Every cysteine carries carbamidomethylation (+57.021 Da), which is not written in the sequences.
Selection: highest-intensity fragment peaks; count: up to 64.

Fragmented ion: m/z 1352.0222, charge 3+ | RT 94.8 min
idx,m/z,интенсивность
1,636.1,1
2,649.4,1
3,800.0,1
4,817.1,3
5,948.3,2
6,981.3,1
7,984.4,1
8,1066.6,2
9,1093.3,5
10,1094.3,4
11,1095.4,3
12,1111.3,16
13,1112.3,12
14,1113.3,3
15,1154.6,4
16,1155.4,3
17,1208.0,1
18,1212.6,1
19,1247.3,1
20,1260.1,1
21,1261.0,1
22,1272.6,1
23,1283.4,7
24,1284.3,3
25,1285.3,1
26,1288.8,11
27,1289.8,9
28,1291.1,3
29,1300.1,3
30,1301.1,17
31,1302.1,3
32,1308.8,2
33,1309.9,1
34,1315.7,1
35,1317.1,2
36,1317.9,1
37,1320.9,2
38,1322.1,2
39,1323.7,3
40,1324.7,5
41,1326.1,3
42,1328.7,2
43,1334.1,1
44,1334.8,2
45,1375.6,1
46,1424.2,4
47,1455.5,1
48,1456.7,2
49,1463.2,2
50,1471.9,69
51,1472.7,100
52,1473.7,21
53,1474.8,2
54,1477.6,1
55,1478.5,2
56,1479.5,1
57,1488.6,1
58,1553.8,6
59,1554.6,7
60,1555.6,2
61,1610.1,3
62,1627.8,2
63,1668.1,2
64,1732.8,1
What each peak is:
  1288.8 y25(2+)
  1471.9 y29(2+)
  1610.1 y31(2+)
  1111.3 b9
  1093.3 b9-H2O
  1112.3 b9 iso1
Putative IDs:
#1 SDLFQEDLYPPTAGPDPALTAEEWLGGRDAGPLLISLK isolated at M+1 (prob. 50%)

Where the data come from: The proteins were cleaved with trypsin. Fragmentation method: CID. The fragment scans are low resolution (about ±0.5 m/z).